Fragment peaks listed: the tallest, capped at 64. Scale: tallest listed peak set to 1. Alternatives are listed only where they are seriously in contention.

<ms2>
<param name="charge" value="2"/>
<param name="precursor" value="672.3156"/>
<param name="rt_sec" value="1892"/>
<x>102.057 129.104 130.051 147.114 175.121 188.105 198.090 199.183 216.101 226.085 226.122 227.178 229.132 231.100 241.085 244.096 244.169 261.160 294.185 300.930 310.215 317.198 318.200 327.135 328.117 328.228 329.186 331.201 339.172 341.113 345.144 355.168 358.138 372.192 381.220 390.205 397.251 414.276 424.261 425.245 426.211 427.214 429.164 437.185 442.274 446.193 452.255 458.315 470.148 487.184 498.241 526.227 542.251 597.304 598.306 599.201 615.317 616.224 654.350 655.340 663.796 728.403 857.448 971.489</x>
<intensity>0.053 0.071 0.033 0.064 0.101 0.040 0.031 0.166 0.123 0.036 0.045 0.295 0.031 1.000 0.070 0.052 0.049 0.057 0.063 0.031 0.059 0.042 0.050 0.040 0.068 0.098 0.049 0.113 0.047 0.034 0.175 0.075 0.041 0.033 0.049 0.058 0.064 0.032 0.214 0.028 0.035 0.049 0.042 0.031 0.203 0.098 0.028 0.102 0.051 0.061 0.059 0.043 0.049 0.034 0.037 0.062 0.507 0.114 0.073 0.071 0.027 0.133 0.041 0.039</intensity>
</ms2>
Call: (+42.01)-SENNELPQENK
ID confidence: almost certain, 99%
Competing matches: n/a
Formula: C54H86N16O24; Theoretical neutral mass: 1342.6001 Da; Precursor error: +12.3 ppm; Share of listed intensity explained: 52%; Backbone bonds with an ion: 8 of 10; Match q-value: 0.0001; Protein match: Transcription termination/antitermination protein NusG (nusG, A0A9Q3XSH6); Organism: Leuconostoc gasicomitatum; Observed mass: 1342.617 Da; Residues whose order the peaks leave open: E2-N3, P7-Q8
Annotated peaks: 231.100 (a2), 615.317 (y5), 345.144 (a3), 728.403 (y6), 216.101 (EN-CO internal), 616.224 (b5), 355.168 (PQE internal), 129.104 (y1-H2O), 241.085 (b2-H2O), 147.114 (y1), 599.201 (b5-NH3), 487.184 (b4), 390.205 (y3), 261.160 (y2), 102.057 (a1), 244.096 (EN internal), 226.122 (PQ internal), 358.138 (ENN internal), 857.448 (y7), 971.489 (y8), 226.085 (EN-H2O internal), 597.304 (y5-H2O), 372.192 (y3-H2O), 130.051 (b1), 663.796 (precursor-NH3²⁺)

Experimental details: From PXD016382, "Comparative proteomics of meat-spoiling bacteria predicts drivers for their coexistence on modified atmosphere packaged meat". Sample conditions: material: bacterial cells; medium: meat simulation medium; time: exponential growth phase. Digestion of the proteins employed trypsin. Precursors were fragmented using HCD; instrument: Q Exactive HF-X.